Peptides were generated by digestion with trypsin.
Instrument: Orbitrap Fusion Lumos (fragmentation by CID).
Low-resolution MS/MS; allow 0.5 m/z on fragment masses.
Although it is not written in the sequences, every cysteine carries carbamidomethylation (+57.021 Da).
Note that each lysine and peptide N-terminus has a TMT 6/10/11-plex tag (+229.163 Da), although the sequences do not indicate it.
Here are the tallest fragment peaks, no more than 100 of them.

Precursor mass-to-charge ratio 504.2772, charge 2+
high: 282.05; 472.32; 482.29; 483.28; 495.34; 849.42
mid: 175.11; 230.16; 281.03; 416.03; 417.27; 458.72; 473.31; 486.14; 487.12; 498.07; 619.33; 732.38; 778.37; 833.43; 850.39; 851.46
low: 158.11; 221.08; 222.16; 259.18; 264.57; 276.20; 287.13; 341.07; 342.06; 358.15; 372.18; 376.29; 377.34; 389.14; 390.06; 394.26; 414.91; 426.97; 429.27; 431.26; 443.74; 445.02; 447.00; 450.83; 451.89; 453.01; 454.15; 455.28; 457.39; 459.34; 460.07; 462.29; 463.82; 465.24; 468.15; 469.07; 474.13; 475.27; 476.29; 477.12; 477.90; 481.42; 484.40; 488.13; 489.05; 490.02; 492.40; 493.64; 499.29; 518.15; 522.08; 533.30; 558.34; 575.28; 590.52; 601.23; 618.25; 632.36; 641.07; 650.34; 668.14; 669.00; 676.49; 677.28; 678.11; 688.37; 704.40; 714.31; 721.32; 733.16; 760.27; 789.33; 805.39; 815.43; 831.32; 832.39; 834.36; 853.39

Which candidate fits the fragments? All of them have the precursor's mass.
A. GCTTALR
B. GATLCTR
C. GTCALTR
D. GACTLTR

D, which is GACTLTR.

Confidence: 0.99
Ion assignments:
- 175.11: y1
- 259.18: a1 or y2-NH3
- 276.20: y2
- 287.13: b1
- 358.15: b2
- 389.14: y3
- 495.34: prec-H2O++
- 518.15: b3
- 601.23: b4-H2O
- 619.33: b4
- 632.36: y5-H2O
- 650.34: y5
- 714.31: b5-H2O
- 721.32: y6
- 732.38: b5
- 815.43: b6-H2O
- 833.43: b6
- 834.36: b6 isotope